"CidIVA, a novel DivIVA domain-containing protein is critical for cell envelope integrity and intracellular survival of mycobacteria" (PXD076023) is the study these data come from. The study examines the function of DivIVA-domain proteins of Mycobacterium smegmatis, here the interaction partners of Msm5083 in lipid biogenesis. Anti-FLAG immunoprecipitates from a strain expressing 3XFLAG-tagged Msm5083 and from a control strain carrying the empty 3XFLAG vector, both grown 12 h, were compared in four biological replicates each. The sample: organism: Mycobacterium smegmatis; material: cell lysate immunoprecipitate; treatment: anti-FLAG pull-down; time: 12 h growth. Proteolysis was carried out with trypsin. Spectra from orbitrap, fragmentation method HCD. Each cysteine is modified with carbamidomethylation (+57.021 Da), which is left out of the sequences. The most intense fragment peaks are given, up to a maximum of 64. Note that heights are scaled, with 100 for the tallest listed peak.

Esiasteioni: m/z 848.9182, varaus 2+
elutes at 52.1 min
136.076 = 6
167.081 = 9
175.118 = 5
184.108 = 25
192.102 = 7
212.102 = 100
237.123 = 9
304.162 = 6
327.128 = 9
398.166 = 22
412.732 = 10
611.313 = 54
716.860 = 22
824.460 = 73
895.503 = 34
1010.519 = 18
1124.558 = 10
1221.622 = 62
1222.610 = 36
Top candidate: YTPNPNDAPGGPLVER
ID confidence: 99%
Other candidates: none close
Mass error: +0.1 ppm
Cleavages seen: 8 of 15
Identified fragments:
mz,ion
212.102,internal-PN
824.460,y8
1221.622,y12
611.313,y12^2
895.503,y9
184.108,internal-PN-28
398.166,internal-PNDA
716.860,y14^2
1010.519,y10
412.732,y8^2
1124.558,y11
237.123,a2
327.128,internal-PND
304.162,y2
136.076,imm Y
175.118,y1